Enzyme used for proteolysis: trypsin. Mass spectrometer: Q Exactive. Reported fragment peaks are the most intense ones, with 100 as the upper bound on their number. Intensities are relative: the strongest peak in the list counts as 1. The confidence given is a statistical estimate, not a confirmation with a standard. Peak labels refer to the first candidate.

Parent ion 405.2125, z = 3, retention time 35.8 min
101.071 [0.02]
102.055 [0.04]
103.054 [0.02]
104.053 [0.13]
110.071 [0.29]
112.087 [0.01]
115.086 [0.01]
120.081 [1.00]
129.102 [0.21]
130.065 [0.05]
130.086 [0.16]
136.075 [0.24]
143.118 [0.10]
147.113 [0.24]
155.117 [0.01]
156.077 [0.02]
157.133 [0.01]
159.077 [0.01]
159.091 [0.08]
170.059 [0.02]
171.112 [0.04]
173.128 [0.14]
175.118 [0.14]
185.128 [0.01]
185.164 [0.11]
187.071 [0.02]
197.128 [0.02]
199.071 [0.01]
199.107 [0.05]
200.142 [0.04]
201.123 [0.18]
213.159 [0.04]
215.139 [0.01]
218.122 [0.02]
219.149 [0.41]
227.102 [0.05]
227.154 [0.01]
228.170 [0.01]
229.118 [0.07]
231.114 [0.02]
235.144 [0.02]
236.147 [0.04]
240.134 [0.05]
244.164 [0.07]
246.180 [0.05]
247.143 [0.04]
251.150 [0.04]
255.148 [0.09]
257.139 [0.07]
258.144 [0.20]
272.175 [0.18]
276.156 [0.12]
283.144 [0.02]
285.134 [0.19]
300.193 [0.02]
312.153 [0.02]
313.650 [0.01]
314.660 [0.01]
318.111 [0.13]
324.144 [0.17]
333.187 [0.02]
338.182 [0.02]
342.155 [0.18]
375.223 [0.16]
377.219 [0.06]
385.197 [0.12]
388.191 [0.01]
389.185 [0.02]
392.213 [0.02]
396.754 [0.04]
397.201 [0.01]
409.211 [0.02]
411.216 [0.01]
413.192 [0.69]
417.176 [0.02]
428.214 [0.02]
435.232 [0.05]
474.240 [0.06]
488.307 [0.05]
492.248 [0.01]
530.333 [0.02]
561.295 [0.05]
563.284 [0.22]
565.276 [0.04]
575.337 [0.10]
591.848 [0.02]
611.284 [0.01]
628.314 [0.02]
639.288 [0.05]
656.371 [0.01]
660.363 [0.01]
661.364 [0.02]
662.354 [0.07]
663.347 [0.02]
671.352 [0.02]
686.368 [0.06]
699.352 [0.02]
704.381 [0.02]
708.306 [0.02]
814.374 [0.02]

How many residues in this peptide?
Residues: 11.

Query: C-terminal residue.
Lysine [K].

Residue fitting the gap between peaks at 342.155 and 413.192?
The observed gap, 71.037, agrees with the residue mass of alanine (A), 71.037.

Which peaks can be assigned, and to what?
147.11: y1; 276.16: y2; 375.22: y3; 488.31: y4; 575.34: y5; 704.38: y6; 285.13: b2; 342.16: b3; 413.19: b4; 639.29: b6; 129.10: y1-H2O; 130.09: y1-NH3; 258.14: y2-H2O; 236.15: y4-NH3++; 686.37: y6-H2O; 392.21: y7-H2O++; 324.14: b3-H2O; 708.31: b7-H2O; 257.14: a2; 385.20: a4; 173.13: internal SL-CO; 185.16: internal LV-CO; 199.11: internal PE-CO; 201.12: internal SL; 213.16: internal LV; 227.10: internal PE; 229.12: internal VE; 300.19: internal SLV; 102.06: E immonium; 110.07: H immonium; 120.08: F immonium

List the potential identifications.
HFGAPESLVEK - 0.99

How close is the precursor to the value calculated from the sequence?
Compared with the calculated m/z (405.2119), the error amounts to +1.5 ppm.

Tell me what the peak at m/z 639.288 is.
The ion b6 accounts for m/z 639.288: the first 6 residues (HFGAPE), charge 1+.

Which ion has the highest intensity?
Ion F immonium is the peak at m/z 120.081: the immonium ion of phenylalanine.

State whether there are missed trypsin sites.
There are none.